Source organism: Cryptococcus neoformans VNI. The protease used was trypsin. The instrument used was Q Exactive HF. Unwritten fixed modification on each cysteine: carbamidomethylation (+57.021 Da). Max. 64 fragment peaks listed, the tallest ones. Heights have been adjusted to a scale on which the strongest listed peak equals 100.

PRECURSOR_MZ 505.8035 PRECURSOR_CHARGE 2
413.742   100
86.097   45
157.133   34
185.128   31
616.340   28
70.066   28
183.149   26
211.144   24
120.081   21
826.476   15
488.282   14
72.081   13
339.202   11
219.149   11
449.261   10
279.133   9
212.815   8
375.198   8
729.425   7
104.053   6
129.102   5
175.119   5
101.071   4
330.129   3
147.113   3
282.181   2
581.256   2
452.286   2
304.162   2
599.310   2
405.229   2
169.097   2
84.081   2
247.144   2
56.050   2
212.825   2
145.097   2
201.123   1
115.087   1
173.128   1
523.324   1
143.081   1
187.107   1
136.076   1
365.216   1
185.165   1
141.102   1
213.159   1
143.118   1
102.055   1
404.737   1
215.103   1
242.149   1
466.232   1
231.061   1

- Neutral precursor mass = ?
  1009.592 Da, from (m/z − 1.00728) × 2.

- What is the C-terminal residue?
  That is arginine (R).

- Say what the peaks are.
  y(1) (175.119), y(2) (304.162), y(3) (375.198), y(4) (488.282), y(5) (616.340), y(6) (729.425), y(6)^2 (365.216), y(7) (826.476), y(7)^2 (413.742), y(8)^2 (449.261), b(2) (185.128), b(3) (282.181), b(5) (523.324), y(5)-NH3 (599.310), y(7)-H2O^2 (404.737), y(7)-NH3^2 (405.229), a(2) (157.133), int AP-CO (141.102), int AP (169.097), int PL-CO (183.149), int PL (211.144), int LQ (242.149), int PLQ (339.202), int PLQL (452.286), P immonium (70.066), L/I immonium (86.097), Q immonium (101.071), E immonium (102.055)

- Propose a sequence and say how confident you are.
  * IAPLQLAER (confident, 99%)

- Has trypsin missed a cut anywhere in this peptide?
  Zero missed sites.

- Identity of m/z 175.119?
  At m/z 175.119 the ion is y(1), which denotes the last residue (R), charge 1+.

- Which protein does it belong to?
  YbgI/family dinuclear metal center protein (CNAG_05614, J9W1Z9), residues 20 to 28.